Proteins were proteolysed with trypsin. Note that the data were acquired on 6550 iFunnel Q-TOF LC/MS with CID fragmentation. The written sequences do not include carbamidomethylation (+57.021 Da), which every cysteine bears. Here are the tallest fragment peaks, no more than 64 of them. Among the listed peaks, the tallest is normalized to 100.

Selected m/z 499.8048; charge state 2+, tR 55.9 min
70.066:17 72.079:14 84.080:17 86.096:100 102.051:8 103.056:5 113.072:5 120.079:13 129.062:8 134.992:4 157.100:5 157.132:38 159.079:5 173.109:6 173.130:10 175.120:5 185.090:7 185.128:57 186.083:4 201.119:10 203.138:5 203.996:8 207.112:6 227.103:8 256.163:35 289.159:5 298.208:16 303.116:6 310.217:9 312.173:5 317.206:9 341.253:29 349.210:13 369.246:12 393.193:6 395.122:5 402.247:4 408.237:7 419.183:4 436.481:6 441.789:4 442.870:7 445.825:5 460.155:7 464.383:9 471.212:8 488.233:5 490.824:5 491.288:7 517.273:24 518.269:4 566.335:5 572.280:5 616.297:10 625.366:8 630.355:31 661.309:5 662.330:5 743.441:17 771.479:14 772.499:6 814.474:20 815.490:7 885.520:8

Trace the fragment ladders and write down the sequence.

The neutral mass is 997.595 Da for the 2+ precursor at m/z 499.8048.

From the C-terminus, the y series, with water plus one proton (19.018) as its origin:
y1 175.120: +156.102 = R
y2 289.159: +114.039 = N
y3 402.247: +113.088 = L/I
y4 517.273: +115.026 = D
y5 630.355: +113.082 = L/I
y6 743.441: +113.086 = L/I
y7 814.474: +71.033 = A
y8 885.520: +71.046 = A
Subtracting the last y ion from MH+: 113.08 = L/I

Start at 1.007 (a proton) and follow the b series from the N-terminus:
b2 185.128: +184.121 = a mass that would fit A + L/I
b3 256.163: +71.035 = A
b4 369.246: +113.083 = L/I

Sequence matched: LAALIDINR (theoretical mass 997.592 Da). The masses do not tell L from I, so that choice is not read from the ladders.

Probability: 99%
Annotation: 86.096 -> Imm-L/I, 157.132 -> a(2), 175.120 -> y(1), 185.128 -> b(2), 256.163 -> b(3), 289.159 -> y(2), 341.253 -> a(4), 369.246 -> b(4), 402.247 -> y(3), 491.288 -> precursor-NH3++, 517.273 -> y(4), 630.355 -> y(5), 743.441 -> y(6), 814.474 -> y(7), 885.520 -> y(8)